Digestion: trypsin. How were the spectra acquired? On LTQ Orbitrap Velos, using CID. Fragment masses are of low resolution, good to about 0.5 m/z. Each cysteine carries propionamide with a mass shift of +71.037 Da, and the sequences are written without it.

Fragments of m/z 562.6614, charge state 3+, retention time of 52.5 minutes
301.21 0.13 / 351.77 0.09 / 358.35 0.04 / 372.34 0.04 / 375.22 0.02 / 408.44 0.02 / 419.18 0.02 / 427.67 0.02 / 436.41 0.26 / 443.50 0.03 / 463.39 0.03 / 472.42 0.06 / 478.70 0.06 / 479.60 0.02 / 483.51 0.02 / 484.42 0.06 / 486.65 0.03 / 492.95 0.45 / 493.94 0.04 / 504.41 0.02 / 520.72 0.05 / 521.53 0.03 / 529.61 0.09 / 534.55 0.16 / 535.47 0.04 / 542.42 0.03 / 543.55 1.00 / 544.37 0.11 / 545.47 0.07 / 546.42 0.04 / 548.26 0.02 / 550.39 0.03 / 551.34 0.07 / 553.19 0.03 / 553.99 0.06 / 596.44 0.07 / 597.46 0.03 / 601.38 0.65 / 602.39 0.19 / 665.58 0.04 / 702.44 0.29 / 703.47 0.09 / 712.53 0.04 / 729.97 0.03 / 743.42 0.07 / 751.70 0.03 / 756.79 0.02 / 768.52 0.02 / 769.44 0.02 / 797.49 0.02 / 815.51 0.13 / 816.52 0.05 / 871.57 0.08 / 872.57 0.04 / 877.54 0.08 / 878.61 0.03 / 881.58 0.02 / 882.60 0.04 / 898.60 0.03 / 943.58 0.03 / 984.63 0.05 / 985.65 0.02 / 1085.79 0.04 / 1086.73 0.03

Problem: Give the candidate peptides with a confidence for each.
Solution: VRVQIFQITPESIR
Confidence: 99%
Other contenders: none

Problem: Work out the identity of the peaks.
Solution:
| m/z | ion |
|---|---|
| 301.21 | y5(2+) |
| 351.77 | y6(2+) |
| 375.22 | y3 |
| 408.44 | y7(2+) |
| 436.41 | b7(2+) |
| 472.42 | y8(2+) |
| 492.95 | b8(2+) |
| 504.41 | y4 |
| 529.61 | y13(3+) |
| 534.55 | b9-H2O(2+) |
| 543.55 | b9(2+) |
| 596.44 | b5 |
| 597.46 | b5 isotope |
| 601.38 | y5 |
| 702.44 | y6 |
| 703.47 | y6 isotope |
| 743.42 | b6 |
| 815.51 | y7 |
| 816.52 | y7 isotope |
| 871.57 | b7 |
| 872.57 | b7 isotope |
| 943.58 | y8 |
| 984.63 | b8 |
| 985.65 | b8 isotope |
| 1085.79 | b9 |
| 1086.73 | b9 isotope |

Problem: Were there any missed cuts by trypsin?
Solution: 1, on the C-terminal side of R2.

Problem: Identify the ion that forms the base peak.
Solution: The peak at m/z 543.55 comes from b9(2+), that is, the first 9 residues (VRVQIFQIT), charge 2+.